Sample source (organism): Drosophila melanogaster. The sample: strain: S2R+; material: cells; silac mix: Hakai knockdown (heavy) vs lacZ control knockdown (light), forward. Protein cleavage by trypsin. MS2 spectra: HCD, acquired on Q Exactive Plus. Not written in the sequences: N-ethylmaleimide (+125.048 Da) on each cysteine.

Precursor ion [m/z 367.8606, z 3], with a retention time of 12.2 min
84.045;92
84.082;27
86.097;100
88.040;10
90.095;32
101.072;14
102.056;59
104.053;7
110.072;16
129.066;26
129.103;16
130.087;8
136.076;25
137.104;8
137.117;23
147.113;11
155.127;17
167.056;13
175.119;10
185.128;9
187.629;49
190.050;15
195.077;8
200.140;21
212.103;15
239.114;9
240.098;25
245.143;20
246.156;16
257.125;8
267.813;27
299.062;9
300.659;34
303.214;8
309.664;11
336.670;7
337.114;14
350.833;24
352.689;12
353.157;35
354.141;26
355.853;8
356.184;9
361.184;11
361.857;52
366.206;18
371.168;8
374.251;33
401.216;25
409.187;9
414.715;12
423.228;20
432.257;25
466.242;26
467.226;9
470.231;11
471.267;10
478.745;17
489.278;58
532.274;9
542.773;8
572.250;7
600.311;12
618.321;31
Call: QQNLEDARK, 99%
Mods: none
Elemental formula: C44H76N16O17
Calculated mass: 1100.5574 Da
Precursor mass error: +2.3 ppm
From protein: Asparagine--tRNA ligase, cytoplasmic (AsnRS, Q9V434)
Order taken from the database: none
Assigned peaks: 86.097 [imm L/I], 84.045 [imm E-H2O], 102.056 [imm E], 489.278 [y4], 361.857 [precursor-H2O+++], 187.629 [y3++], 353.157 [b3-H2O], 300.659 [y5-H2O++], 374.251 [y3], 618.321 [y5], 84.082 [imm K-NH3], 466.242 [b4-H2O], 354.141 [b3-NH3], 240.098 [b2-NH3], 245.143 [y4++], 423.228 [y7++], 366.206 [y6++], 478.745 [y8-NH3++], 129.103 [y1-H2O], 101.072 [a1], 600.311 [y5-H2O], 414.715 [y7-NH3++], 147.113 [y1], 309.664 [y5++], 471.267 [y4-H2O], 88.040 [imm D], 239.114 [b2-H2O], 467.226 [b4-NH3], 371.168 [b3], 130.087 [y1-NH3], 257.125 [b2], 303.214 [y2]